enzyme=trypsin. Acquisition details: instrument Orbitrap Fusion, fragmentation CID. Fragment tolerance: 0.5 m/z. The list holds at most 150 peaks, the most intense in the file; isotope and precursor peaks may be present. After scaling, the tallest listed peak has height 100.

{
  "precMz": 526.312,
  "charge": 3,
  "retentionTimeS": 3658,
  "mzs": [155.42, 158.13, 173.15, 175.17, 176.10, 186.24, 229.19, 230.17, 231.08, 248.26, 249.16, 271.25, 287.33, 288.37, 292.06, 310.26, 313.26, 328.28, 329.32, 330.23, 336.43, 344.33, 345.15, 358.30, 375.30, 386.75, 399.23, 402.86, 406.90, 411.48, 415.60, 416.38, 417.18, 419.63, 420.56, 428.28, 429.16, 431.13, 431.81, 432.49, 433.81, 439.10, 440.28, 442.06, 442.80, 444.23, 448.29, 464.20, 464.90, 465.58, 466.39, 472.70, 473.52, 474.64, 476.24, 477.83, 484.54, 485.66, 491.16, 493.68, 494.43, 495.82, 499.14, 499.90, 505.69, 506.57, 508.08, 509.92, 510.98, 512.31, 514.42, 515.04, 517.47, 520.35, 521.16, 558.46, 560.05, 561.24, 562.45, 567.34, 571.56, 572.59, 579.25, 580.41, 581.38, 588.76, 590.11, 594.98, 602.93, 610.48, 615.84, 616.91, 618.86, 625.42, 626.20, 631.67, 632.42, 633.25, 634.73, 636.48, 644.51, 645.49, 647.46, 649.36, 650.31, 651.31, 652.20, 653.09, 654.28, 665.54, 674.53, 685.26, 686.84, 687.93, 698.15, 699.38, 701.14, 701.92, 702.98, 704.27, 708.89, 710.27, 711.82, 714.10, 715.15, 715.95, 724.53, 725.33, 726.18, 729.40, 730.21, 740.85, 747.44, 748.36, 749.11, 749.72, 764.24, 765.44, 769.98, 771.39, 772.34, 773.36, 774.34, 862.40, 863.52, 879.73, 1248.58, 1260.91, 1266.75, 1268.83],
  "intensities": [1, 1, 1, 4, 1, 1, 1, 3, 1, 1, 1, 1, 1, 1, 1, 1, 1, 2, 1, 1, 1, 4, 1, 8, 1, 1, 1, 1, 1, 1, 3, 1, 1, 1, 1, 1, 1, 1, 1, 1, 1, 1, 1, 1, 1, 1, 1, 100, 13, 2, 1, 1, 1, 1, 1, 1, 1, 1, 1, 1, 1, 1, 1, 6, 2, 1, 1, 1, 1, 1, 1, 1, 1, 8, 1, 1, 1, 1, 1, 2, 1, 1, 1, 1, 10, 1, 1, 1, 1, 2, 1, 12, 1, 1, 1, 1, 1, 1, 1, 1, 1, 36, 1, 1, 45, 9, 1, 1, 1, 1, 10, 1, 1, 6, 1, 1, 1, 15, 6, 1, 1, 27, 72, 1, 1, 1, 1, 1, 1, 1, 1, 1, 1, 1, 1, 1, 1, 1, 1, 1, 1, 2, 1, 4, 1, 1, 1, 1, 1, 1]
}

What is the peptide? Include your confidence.
(+229.16)-GAK(+229.16)PDAYAGLR 0.99

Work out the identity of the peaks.
175.17 y1
464.20 b5^2
499.90 b6^2
520.35 prec-18^3
581.38 b7^2
616.91 b8^2
645.49 b9^2
650.31 y6
651.31 y6 isotope
701.92 b10^2
862.40 y8
863.52 y8 isotope